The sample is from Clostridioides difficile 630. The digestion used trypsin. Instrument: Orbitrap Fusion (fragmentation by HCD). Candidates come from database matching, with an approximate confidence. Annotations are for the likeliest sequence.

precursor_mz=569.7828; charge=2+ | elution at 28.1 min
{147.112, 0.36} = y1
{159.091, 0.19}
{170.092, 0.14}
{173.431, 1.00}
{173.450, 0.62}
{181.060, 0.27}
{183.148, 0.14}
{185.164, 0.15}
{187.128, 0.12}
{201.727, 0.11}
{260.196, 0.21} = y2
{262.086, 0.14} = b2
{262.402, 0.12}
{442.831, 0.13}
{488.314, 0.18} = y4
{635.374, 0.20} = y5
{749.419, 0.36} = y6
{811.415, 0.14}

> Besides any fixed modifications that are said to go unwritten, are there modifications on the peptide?
Yes, list oxidation on M2.

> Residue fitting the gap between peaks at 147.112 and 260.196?
With a residue mass of 113.084, leucine or isoleucine (L/I) matches the gap of 113.084.

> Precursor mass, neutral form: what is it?
Applying (m/z − 1.00728) × 2 yields 1137.551 Da.

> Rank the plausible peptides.
NM(ox)QNFDLLK
Reliability: 99%
Not ruled out: none found

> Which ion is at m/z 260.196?
The peak at m/z 260.196 belongs to y2, i.e. the last 2 residues (LK), charge 1+.

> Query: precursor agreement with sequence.
Compared with the calculated m/z (569.7817), the error amounts to +1.9 ppm.